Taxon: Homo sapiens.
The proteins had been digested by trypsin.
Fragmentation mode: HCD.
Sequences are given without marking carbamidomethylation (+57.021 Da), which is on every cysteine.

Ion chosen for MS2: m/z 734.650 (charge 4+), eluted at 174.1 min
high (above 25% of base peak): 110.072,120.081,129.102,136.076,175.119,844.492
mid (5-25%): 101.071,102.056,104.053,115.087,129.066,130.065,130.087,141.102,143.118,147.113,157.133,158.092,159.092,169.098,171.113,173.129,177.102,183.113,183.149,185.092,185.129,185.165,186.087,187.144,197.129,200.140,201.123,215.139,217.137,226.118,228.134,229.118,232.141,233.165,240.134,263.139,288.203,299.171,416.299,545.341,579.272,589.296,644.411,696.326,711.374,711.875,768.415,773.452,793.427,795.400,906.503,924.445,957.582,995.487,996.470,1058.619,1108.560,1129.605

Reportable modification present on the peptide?
No reportable modification.

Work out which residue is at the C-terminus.
Lysine, K.

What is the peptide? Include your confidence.
KGGPSPGDVEAIKNAIANASTLAEVERLK
Confidence in the match: 99%

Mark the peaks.
102.06,immonium E
129.10,y1-H2O
130.09,y1-NH3
147.11,y1
169.10,b2-NH3
200.14,y3-NH3++
226.12,b3-NH3
299.17,internal-NAI
416.30,y3
545.34,y4
644.41,y5
696.33,b8
711.37,b15++
711.88,b15++ 13C
773.45,y6
795.40,b9
844.49,y7
924.45,b10
957.58,y8
995.49,b11
1058.62,y9
1108.56,b12